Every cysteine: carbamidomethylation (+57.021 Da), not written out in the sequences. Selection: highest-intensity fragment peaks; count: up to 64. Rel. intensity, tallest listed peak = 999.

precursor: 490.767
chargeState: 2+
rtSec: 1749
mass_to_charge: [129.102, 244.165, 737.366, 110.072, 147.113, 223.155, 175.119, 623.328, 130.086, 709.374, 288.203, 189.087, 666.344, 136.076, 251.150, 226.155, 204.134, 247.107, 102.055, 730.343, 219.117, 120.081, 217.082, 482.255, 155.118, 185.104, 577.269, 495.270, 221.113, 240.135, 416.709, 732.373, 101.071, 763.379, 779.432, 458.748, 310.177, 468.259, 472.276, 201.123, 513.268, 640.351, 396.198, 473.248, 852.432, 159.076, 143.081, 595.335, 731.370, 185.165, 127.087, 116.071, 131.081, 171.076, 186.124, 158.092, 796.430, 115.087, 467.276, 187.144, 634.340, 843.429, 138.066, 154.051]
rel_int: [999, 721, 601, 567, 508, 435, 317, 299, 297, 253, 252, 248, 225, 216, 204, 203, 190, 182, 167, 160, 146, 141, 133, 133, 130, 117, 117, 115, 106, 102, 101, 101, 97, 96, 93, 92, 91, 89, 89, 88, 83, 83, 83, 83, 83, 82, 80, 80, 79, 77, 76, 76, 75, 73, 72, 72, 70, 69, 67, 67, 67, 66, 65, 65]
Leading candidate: [Formyl]-RPNVQNPK, fairly high
PTMs: formylation on the N-terminus | Calculated mass: 979.5199 Da | Matched intensity: 42% | Cleavages seen: 6 of 7 | Protein's organism: Mus musculus
Ion assignments:
y1-H2O+ 129.102
y2+ 244.165
b6+ 737.366
y1+ 147.113
b5+ 623.328
y1-NH3+ 130.086
a6+ 709.374
y2-H2O+ 226.155
p-NH3++ 482.255
b1+ 185.104
b4+ 495.270
imm. Q 101.071
y4-H2O+ 468.259
b3+ 396.198
a5+ 595.335
y7+ 796.430

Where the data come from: The specimen is from Mus musculus. The sample: genotype: wild type; material: skeletal muscle; extract: integral membrane fraction (carbonate-extracted); time: adult. Digested with trypsin.